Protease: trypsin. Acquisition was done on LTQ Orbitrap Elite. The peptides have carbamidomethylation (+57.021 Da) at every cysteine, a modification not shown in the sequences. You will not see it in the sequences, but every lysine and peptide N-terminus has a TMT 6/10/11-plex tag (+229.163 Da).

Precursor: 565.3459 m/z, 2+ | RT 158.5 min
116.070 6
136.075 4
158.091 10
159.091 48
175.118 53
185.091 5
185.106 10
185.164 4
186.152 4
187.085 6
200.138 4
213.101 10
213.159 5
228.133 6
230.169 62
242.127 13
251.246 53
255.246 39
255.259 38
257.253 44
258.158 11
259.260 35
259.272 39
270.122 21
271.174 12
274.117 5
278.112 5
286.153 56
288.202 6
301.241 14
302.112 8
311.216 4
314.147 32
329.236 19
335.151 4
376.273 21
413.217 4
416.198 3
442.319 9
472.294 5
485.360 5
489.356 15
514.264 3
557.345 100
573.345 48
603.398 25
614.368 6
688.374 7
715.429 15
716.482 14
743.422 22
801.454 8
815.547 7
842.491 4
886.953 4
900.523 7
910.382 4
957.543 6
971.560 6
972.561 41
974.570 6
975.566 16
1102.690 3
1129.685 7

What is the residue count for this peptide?
A total of 7 residues.

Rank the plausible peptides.
#1 VLDWVLR [good]

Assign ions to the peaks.
| m/z | ion |
|---|---|
| 175.12 | y1+ |
| 288.20 | y2+ |
| 573.35 | y4+ |
| 688.37 | y5+ |
| 801.45 | y6+ |
| 329.24 | b1+ |
| 442.32 | b2+ |
| 557.35 | b3+ |
| 743.42 | b4+ |
| 842.49 | b5+ |
| 158.09 | y1-NH3+ |
| 271.17 | y2-NH3+ |
| 301.24 | a1+ |
| 715.43 | a4+ |
| 1129.69 | precursor+ |
| 514.26 | int(LDWV) |
| 159.09 | imm. W |
| 230.17 | whole tag |

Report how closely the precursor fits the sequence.
A theoretical m/z of 565.3502 puts the error at -7.6 ppm.

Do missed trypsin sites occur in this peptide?
Missed cleavages: none.